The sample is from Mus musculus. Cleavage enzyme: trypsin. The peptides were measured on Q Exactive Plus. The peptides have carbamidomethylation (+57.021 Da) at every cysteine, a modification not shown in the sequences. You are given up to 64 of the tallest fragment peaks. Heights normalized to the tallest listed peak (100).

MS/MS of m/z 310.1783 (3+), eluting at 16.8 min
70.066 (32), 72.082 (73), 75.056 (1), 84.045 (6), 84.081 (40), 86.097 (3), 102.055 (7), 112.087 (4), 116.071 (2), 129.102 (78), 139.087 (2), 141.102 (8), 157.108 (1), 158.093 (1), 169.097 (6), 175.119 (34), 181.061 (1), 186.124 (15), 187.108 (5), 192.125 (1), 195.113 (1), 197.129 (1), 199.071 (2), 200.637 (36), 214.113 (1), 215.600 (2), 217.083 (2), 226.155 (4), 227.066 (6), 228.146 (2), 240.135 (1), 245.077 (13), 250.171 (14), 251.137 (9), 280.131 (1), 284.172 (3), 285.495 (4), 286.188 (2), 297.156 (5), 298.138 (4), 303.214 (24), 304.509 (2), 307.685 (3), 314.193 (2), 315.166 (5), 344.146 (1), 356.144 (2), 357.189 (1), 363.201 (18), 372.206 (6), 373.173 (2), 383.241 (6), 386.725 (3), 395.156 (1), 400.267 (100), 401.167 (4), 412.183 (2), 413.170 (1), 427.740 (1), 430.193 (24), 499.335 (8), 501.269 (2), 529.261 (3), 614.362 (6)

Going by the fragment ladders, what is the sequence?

The precursor m/z of 310.1783 at charge 3+ translates to a neutral mass of 927.513 Da.

y ions, from the C-terminus, starting at water plus a proton (19.018):
y1 175.119: +156.101 = R
y2 303.214: +128.095 = K
y3 400.267: +97.053 = P
y4 499.335: +99.068 = V
y5 614.362: +115.027 = D
Spacing between the final y ion and MH+: 314.16 = a gap that could be K + W

Series: b; read from: N-terminus; start: a proton (1.007):
b2 186.124: +185.117 = a gap that could be G + K
b3 315.166: +129.042 = E
b4 430.193: +115.027 = D
b5 529.261: +99.068 = V
From the last b ion to the whole peptide (MH+ - H2O): 381.25 = a gap that this step does not resolve

Result: <gap 185.117>EDVPKR, incomplete where a mass is shown.

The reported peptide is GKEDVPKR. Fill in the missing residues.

185.117 Da is GK, whose residues add up to 185.116.
Peptide mass: 927.514 Da (calculated).

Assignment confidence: confident, 99%
Annotation: 70.07: immonium P, 72.08: immonium V, 84.05: immonium E-H2O, 84.08: immonium K-NH3, 102.06: immonium E, 112.09: immonium R-NH3, 157.11: y1-H2O, 158.09: y1-NH3, 169.10: b2-NH3, 175.12: y1, 186.12: b2, 192.13: y3-NH3²⁺, 197.13: int. VP, 200.64: y3²⁺, 215.60: b4²⁺, 217.08: int. ED-CO, 226.16: int. PK, 227.07: int. ED-H2O, 245.08: int. ED, 250.17: y4²⁺, 286.19: y2-NH3, 297.16: b3-H2O, 298.14: b3-NH3, 303.21: y2, 307.69: y5²⁺, 315.17: b3, 344.15: int. EDV, 363.20: y6-H2O²⁺, 372.21: y6²⁺, 373.17: int. KED, 383.24: y3-NH3, 400.27: y3, 412.18: b4-H2O, 413.17: b4-NH3, 427.74: y7-NH3²⁺, 430.19: b4, 499.34: y4, 501.27: a5, 529.26: b5, 614.36: y5